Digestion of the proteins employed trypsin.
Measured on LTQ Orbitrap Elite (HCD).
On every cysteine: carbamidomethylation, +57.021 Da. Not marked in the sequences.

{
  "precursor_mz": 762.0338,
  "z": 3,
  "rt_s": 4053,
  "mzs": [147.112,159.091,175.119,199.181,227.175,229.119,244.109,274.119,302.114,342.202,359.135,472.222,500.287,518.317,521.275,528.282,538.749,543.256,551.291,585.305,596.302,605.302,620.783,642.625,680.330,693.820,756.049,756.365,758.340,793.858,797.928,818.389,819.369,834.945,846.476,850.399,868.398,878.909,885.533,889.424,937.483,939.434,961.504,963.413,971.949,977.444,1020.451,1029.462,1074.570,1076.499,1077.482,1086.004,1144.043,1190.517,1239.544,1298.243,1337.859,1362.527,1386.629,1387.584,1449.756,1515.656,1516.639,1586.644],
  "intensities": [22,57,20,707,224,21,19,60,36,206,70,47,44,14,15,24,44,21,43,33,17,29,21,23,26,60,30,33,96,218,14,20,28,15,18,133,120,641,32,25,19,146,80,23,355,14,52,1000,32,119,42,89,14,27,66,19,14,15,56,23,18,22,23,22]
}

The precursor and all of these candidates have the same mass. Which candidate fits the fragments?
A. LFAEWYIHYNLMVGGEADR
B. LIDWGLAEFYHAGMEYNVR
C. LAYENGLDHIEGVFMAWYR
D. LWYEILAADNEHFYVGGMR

Select B (LIDWGLAEFYHAGMEYNVR). Matched b and y ions by option: 2 for A, 22 for B, 2 for C and 2 for D.

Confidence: near certain, 99%
Annotated peaks: immonium W 159.091, y1 175.119, a2 199.181, b2 227.175, internal ID 229.119, internal WG 244.109, internal DW-28 274.119, internal DW 302.114, b3 342.202, internal DWG 359.135, internal IDWG 472.222, a4 500.287, b4 528.282, y9^2+ 538.749, y4 551.291, b5 585.305, y5 680.330, y11^2+ 693.820, p-17^3+ 756.365, y12^2+ 758.340, y13^2+ 793.858, y14^2+ 850.399, y7 868.398, y15^2+ 878.909, y8 939.434, y16^2+ 971.949, y17-18^2+ 1020.451, y17^2+ 1029.462, y9 1076.499, y18-17^2+ 1077.482, y18^2+ 1086.004, y10 1239.544, y11 1386.629, y12 1515.656